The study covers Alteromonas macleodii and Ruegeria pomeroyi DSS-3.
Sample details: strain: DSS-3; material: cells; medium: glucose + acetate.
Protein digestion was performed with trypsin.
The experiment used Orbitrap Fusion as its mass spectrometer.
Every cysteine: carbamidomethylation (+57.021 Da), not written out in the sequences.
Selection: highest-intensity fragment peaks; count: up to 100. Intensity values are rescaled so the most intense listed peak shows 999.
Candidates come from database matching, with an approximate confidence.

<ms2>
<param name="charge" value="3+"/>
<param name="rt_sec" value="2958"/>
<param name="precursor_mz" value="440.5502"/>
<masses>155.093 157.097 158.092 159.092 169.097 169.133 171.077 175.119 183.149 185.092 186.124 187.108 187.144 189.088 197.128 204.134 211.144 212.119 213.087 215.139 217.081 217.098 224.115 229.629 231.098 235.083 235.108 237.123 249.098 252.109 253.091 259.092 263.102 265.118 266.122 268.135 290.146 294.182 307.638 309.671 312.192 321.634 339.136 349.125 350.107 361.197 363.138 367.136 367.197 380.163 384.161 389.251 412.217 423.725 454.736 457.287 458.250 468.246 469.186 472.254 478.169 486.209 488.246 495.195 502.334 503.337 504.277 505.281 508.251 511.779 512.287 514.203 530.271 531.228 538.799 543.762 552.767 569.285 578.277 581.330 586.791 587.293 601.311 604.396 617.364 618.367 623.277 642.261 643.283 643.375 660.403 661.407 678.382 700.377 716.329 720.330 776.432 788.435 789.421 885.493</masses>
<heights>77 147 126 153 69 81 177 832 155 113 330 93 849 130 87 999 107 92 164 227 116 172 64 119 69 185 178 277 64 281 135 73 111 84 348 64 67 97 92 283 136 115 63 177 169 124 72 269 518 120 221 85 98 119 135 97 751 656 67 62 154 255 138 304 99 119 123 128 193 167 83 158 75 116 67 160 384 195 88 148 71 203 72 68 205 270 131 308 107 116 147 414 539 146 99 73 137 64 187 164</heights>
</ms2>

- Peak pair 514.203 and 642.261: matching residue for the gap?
  Measured gap 128.058 versus residue mass 128.059: a match to glutamine (Q).

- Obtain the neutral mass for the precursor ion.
  (m/z − 1.00728) × 3 = 1318.629 Da.

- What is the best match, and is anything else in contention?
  {"FDNHQPLTYGK": "almost certain, 99%"}

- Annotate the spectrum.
  - y2-H2O+, 186.124
- y2-NH3+, 187.108
- y2+, 204.134
- a2+, 235.108
- b2+, 263.102
- internal PLT-H2O, 294.182
- internal PLT, 312.192
- b5++, 321.634
- internal DNH, 367.136
- y3+, 367.197
- y4+, 468.246
- y8++, 472.254
- a4+, 486.209
- internal DNHQ, 495.195
- b4+, 514.203
- y10-NH3++, 578.277
- y5+, 581.330
- y10++, 586.791
- b5+, 642.261
- y6+, 678.382
- y7-H2O+, 788.435
- y7-NH3+, 789.421
Another precursor seems to contribute: SPDHGKLEPWR (3+), giving y1+ 175.119, b2+ 185.092, y2+ 361.197, y3+ 458.250, y4+ 587.293, y5+ 700.377, y7+ 885.493